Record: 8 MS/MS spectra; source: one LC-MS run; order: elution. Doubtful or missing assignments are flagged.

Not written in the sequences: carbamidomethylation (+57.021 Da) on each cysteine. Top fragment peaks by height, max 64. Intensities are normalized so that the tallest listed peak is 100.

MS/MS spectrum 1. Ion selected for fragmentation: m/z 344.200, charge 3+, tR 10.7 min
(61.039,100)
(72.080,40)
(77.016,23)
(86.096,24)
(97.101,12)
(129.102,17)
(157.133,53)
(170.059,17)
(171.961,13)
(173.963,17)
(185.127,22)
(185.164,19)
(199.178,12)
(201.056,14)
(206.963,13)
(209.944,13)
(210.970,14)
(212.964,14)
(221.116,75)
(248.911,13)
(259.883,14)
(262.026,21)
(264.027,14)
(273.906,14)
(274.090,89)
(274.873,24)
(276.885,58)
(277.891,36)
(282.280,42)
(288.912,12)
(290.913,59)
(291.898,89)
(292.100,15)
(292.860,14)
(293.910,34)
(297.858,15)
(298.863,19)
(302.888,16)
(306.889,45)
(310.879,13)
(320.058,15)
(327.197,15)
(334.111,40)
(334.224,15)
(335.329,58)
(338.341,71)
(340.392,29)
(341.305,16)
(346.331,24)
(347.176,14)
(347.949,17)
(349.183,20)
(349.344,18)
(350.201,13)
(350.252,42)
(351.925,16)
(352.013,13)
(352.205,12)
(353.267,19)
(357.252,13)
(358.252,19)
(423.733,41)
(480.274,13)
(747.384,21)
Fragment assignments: 747.384 = y6, 423.733 = y7 2+ +V, 480.274 = y8 2+ +L, 185.127 = b2 +AL, 129.102 = y1-H2O, 157.133 = a2, 72.080 = Imm-V, 86.096 = Imm-L/I
Assignment: ALVDDIKEK (high, 85%)
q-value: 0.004

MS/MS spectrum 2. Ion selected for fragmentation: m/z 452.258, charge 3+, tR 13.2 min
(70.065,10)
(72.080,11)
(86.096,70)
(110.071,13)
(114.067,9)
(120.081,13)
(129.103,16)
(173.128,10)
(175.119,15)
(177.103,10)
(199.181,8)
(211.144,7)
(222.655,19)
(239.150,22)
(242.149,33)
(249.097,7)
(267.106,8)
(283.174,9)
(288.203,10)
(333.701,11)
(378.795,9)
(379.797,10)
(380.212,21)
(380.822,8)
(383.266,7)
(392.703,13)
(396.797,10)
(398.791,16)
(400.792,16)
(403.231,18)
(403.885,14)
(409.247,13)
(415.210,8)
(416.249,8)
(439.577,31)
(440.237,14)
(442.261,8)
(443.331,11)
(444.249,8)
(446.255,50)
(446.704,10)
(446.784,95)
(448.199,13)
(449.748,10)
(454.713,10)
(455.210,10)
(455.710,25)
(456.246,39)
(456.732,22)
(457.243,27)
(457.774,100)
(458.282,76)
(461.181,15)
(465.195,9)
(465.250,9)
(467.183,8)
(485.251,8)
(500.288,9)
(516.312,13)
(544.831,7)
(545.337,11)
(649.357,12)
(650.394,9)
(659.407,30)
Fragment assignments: 175.119 = y1 +R, 403.231 = y7 2+, 544.831 = y10 2+ +IIG, 267.106 = b2 +EH, 649.357 = b6, 249.097 = b2-H2O, 446.255 = precursor-H2O 3+, 72.080 = Imm-V, 86.096 = Imm-L/I, 110.071 = Imm-H, 120.081 = Imm-F
Assignment: EHIIGVFGAQKR (high, 85%)
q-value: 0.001

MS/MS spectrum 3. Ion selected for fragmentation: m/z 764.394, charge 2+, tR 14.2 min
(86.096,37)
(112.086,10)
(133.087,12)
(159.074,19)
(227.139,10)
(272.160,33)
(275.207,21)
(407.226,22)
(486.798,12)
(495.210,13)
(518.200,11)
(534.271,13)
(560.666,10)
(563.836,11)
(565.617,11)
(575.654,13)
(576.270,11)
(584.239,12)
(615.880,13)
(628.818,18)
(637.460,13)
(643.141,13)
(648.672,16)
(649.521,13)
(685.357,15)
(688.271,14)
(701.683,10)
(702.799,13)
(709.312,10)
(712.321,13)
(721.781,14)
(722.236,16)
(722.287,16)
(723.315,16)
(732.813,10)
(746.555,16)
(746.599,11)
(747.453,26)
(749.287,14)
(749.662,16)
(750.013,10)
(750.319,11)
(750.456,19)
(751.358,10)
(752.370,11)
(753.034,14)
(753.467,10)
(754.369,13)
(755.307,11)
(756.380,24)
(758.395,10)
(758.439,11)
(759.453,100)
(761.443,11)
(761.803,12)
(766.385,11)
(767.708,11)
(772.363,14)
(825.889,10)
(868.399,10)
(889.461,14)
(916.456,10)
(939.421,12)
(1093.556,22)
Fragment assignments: 275.207 = y2 +KK, 889.461 = y8, 1093.556 = y10 +GF, 628.818 = y11 2+ +Y, 685.357 = y12 2+ +I, 159.074 = b2 +SA, 272.160 = b3 +I, 939.421 = b9, 86.096 = Imm-L/I
Assignment: SAIYGFGDQSNLKK (high, 90%)
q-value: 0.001

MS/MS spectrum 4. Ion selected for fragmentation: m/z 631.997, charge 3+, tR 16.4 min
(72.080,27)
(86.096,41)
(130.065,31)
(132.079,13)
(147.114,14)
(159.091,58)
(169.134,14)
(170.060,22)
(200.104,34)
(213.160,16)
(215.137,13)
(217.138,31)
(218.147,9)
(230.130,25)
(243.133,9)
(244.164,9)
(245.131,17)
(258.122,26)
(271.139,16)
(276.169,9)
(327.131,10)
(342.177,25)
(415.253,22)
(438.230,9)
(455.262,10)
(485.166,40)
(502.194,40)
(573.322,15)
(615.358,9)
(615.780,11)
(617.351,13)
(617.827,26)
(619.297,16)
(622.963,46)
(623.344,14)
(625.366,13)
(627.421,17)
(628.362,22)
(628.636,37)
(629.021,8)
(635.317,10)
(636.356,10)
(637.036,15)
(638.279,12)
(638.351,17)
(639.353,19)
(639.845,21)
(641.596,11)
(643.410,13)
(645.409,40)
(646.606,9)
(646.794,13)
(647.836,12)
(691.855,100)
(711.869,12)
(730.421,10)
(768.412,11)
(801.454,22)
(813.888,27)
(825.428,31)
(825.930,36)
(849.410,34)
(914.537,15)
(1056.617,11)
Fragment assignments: 147.114 = y1 +K, 244.164 = y2 +P, 647.836 = y10 2+, 711.869 = y11 2+ +Q, 768.412 = y12 2+ +L, 825.428 = y13 2+ +N, 245.131 = b2 +LM, 825.930 = b13 2+, 217.138 = a2, 86.096 = Imm-L/I
Assignment: LMNLQCIHEQLNRPK (high, 90%)
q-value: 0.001

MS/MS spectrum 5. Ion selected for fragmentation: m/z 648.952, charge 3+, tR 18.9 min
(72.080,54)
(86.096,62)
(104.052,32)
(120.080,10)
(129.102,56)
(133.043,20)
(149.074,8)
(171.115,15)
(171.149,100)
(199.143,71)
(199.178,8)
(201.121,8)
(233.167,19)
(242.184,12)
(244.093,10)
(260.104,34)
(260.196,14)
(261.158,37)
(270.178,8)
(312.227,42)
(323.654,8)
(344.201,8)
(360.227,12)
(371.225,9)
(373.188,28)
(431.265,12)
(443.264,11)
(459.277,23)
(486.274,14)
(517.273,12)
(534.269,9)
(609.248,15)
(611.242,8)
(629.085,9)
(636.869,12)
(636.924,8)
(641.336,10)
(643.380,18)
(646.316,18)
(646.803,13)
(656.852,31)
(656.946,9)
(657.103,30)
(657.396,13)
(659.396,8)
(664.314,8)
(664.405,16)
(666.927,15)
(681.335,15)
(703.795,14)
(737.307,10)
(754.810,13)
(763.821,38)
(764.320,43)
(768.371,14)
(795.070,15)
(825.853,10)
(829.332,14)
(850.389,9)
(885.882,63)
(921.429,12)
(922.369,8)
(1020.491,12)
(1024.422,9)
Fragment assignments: 260.196 = y2 +KI, 534.269 = y4 +CN, 681.335 = y5 +F, 768.371 = y6 +S, 260.104 = b2 +MQ, 373.188 = b3 +I, 486.274 = b4 +I, 646.316 = b5 +C, 242.184 = y2-H2O, 664.314 = y5-NH3, 86.096 = Imm-L/I, 104.052 = Imm-M, 120.080 = Imm-F, 133.043 = Imm-C(cam)
Assignment: MQIICCQNESFCNKI (very high, 99%)
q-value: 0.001

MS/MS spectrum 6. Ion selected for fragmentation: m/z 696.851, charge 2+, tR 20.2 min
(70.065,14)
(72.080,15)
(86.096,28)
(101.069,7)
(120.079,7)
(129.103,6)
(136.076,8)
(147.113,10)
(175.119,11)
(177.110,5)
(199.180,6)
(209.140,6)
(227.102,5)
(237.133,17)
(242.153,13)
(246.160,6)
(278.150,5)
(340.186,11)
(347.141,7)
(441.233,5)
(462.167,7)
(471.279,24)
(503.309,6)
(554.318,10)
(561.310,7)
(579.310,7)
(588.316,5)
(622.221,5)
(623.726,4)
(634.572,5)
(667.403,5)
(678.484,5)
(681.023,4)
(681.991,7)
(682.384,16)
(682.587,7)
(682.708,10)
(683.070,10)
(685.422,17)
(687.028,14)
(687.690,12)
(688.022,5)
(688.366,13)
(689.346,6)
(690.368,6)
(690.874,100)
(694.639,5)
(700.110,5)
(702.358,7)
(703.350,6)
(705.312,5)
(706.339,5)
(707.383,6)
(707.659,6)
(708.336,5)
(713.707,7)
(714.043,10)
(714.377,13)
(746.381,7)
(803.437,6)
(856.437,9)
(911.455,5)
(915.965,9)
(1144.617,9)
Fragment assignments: 175.119 = y1 +R, 561.310 = y4 +SWL, 690.368 = y5 +E, 803.437 = y6 +L, 347.141 = b3 +SMQ, 462.167 = b4 +D, 703.350 = b6 +KL, 579.310 = y9-NH3 2+, 86.096 = Imm-L/I
Assignment: SMQDKLESWLR (high, 90%)
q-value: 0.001

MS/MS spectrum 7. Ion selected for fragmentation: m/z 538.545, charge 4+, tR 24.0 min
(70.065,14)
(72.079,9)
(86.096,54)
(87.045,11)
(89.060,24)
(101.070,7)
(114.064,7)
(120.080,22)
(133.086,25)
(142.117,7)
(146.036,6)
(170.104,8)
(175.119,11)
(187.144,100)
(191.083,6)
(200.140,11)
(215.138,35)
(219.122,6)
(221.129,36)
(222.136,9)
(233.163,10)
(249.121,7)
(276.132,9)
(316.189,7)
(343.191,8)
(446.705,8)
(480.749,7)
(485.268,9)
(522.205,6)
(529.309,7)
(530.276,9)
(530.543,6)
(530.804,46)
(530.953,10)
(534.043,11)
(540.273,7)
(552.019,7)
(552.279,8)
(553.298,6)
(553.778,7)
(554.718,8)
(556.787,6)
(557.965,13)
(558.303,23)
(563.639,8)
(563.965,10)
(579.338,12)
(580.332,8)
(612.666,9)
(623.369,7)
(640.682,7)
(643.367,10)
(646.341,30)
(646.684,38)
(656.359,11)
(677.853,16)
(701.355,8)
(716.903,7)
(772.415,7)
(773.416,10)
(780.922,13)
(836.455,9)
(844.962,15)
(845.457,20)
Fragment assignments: 175.119 = y1 +R, 579.338 = y10 2+, 643.367 = y11 2+ +Q, 716.903 = y12 2+ +F, 780.922 = y13 2+ +Q, 844.962 = y14 2+ +Q, 563.639 = y14 3+, 612.666 = y15 3+ +F, 646.341 = y16 3+ +T, 215.138 = b2 +TI, 316.189 = b3 +T, 772.415 = y13-NH3 2+, 836.455 = y14-NH3 2+, 701.355 = b6-H2O, 187.144 = a2, 534.043 = precursor-H2O 4+, 72.079 = Imm-V, 86.096 = Imm-L/I, 101.070 = Imm-Q, 120.080 = Imm-F, 845.457 = y14 2+ isotope
Assignment: TITFQQFQEAVKELGQKR (high, 90%)
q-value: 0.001

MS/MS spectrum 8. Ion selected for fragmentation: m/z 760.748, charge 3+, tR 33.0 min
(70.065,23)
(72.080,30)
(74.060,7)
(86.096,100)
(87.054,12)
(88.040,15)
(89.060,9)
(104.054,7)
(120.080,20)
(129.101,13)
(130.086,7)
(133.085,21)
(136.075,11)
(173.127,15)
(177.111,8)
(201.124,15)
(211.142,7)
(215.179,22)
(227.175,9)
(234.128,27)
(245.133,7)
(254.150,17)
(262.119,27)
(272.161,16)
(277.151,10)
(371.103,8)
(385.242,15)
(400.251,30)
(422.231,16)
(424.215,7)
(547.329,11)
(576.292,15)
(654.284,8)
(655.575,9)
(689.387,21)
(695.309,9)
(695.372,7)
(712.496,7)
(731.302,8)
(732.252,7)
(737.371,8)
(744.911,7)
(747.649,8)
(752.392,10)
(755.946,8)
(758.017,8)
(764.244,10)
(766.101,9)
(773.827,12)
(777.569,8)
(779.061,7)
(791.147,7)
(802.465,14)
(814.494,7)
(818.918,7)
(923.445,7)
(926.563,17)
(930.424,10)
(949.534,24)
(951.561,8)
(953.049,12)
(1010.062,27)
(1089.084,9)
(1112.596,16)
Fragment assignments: 74.060 = y1 2+ +K, 926.563 = y9, 814.494 = y15 2+, 1010.062 = y18 2+ +DFE, 262.119 = b2 +NF, 129.101 = y1-H2O, 130.086 = y1-NH3, 87.054 = a1, 70.065 = Imm-P, 72.080 = Imm-V, 86.096 = Imm-L/I, 88.040 = Imm-D, 120.080 = Imm-F
Assignment: NFDFEDVFVKIPLAIAQVSK (low, 60%)

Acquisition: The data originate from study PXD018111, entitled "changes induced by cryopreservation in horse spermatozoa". Source species: Equus caballus. The study examines how cryopreservation changes the proteome of stallion spermatozoa. It uses a split-sample design: each ejaculate was divided into a fresh aliquot and a frozen-thawed aliquot. Samples were pooled per stallion before LC-MS/MS proteomics. Colloid-centrifuged sperm washed in PBS, lysed in urea/thiourea/C7Bz0 buffer, reduced with DTT, alkylated with IAA, trypsin digested; Agilent 1290 UHPLC on AdvanceBio Peptide Mapping column, Agilent 6550 Q-TOF, positive ESI, auto MS/MS. Experimental condition: material: spermatozoa; method: UHPLC-Q-TOF MS/MS, positive mode. Cleavage enzyme: trypsin. MS2 fragmentation method: CID.